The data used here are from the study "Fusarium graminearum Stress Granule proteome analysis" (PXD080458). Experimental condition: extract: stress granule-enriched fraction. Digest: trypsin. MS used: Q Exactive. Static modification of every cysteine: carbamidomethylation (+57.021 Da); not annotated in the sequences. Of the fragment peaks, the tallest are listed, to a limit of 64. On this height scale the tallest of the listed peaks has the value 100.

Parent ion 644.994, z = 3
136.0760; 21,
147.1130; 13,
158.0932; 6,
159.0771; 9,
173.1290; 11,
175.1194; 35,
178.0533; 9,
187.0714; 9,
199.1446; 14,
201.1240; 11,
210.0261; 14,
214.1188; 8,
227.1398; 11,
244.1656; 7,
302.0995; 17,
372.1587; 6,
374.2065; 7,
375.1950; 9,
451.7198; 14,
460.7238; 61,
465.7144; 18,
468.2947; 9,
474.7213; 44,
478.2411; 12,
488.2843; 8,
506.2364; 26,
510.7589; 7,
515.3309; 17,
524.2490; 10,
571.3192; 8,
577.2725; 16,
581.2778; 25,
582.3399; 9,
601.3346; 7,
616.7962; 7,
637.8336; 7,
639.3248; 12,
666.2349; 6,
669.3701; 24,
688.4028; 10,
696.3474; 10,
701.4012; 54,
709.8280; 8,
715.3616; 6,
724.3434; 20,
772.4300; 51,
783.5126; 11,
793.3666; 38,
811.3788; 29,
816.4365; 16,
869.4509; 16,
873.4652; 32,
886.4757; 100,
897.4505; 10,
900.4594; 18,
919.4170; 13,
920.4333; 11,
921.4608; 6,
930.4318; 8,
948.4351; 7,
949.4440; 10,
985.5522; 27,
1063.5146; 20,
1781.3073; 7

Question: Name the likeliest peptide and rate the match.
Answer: [-17.0265]-QVGTHAFSHVNAGEIVQR
Probability: 0.99

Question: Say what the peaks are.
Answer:
175.1194  y1
515.3309  y4
701.4012  y6
772.4300  y7
886.4757  y8
985.5522  y9
506.2364  b5
577.2725  b6
724.3434  b7
811.3788  b8
948.4351  b9
474.7213  b9²⁺
581.2778  b11²⁺
616.7962  b12²⁺
709.8280  b14²⁺
158.0932  y1-NH3
869.4509  y8-NH3
793.3666  b8-H2O
930.4318  b9-H2O
465.7144  b9-H2O²⁺
478.2411  a5
696.3474  a7
639.3248  prec-NH3³⁺
159.0771  internal GT
187.0714  internal GE
214.1188  internal VN

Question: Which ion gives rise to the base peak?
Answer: m/z 886.4757, ion y8, the last 8 residues (NAGEIVQR), charge 1+.

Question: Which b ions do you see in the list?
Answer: b5, b6, b7, b8, b9, b11, b12 and b14.

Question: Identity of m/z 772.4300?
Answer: That peak, m/z 772.4300, is y7: the last 7 residues (AGEIVQR), charge 1+.

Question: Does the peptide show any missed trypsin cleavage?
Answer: The peptide contains none.